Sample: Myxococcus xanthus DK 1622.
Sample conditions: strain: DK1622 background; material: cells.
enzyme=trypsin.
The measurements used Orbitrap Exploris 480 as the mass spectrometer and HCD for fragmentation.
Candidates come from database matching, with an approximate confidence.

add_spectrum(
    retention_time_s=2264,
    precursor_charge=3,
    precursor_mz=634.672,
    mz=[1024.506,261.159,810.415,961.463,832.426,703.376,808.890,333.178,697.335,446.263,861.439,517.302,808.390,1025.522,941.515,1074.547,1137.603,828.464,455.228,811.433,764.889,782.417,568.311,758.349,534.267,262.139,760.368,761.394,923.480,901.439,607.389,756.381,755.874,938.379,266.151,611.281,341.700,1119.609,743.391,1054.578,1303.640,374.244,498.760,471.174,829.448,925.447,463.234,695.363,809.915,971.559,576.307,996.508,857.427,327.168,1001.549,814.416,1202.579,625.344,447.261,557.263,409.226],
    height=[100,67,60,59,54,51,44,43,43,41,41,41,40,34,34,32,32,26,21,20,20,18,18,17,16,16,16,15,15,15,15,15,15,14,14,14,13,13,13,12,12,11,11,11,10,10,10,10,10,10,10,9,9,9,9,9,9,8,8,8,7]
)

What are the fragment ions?
262.139 y2 +DK
333.178 y3 +A
446.263 y4 +L
517.302 y5 +A
703.376 y6 +W
832.426 y7 +E
961.463 y8 +E
1074.547 y9 +L
1303.640 y11 +TQ
764.889 y13²⁺ +PQ
261.159 b2 +LF
374.244 b3 +L
828.464 b7
814.416 y7-H2O
755.874 y13-H2O²⁺
756.381 y13-NH3²⁺
811.433 b7-NH3
327.168 internal-PQT
455.228 internal-PQTQ
568.311 internal-PQTQL

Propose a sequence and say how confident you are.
{"LFLPQTQLEEWALADK": "confident"}